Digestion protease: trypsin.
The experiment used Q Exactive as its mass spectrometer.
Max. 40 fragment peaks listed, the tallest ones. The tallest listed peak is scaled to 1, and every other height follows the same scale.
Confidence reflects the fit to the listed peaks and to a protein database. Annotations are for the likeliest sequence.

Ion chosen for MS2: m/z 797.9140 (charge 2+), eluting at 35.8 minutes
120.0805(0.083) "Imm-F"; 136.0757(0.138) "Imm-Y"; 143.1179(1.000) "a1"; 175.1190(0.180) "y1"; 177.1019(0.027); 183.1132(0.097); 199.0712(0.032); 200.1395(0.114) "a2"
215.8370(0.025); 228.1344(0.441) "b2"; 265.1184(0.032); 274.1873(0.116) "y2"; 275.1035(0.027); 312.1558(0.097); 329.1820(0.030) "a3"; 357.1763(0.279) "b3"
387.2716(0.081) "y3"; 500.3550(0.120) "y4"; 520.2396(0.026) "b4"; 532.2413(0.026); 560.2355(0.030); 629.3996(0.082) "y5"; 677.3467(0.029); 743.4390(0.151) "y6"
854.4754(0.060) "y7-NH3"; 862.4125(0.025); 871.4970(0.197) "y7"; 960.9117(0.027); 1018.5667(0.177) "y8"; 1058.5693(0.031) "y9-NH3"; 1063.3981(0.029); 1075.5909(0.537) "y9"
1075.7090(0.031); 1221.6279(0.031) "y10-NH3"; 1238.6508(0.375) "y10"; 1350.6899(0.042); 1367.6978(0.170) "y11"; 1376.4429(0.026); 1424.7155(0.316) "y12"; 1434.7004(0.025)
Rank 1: (cam)-LGEYGFQNELIVR, probability 0.80 or something unlisted, probability 0.20
Measured neutral mass: 1593.813 Da